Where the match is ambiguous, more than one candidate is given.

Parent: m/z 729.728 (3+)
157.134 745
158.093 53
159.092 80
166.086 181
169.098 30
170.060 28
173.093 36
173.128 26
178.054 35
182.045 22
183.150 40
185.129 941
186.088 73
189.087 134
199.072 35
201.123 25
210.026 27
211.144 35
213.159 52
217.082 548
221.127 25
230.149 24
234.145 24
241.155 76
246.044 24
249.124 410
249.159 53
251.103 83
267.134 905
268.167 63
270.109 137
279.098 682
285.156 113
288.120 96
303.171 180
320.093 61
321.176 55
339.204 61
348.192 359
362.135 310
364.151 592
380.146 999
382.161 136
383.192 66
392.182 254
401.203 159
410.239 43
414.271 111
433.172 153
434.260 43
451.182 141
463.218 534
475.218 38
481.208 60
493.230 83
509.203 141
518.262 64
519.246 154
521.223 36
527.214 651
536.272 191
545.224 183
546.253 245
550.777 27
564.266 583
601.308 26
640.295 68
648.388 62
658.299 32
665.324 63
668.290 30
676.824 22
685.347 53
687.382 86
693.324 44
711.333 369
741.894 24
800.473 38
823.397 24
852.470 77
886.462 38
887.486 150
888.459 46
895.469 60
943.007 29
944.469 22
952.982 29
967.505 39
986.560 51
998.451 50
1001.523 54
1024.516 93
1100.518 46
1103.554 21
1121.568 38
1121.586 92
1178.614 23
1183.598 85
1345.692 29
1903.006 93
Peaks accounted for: 158.093 is a2, 159.092 is imm. W, 186.088 is b2, 285.156 is b3, 414.271 is y4, 518.262 is b5-17, 550.777 is b11^2, 601.308 is b12^2, 648.388 is b6, 685.347 is b14-18^2, 687.382 is y6, 741.894 is y14^2, 800.473 is y7, 886.462 is y17-18^2, 887.486 is y8, 895.469 is y17^2, 943.007 is y18-18^2, 986.560 is y9, 1183.598 is b12-18, 1345.692 is y13, 1903.006 is y18
Proposed sequence: NAVIHLGHSNGTVSLWSPAVK (high)
Explained intensity: 9%
Bonds covered: 12 of 20
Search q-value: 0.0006
Protein match: WD repeat-containing protein 46 (Wdr46, Q9Z0H1)
Residues: 328-348
Taxon: Mus musculus
Observed mass: 2186.162 Da
Termini: one end was not made by the enzyme

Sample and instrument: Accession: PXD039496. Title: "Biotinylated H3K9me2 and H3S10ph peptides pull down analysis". The sample analysed here came from Mus musculus. Conditions of this sample: strain: EGFP-SSC cell line; material: spermatogonial stem cell lysate; treatment: H3S10ph peptide bait; time: 48 h differentiation co-culture; extract: biotin-streptavidin peptide pull-down, on-bead digest. Peptides were produced with trypsin as the protease. Acquisition was done on Orbitrap Fusion Lumos. Note that fragments of known charge are reported as if singly charged.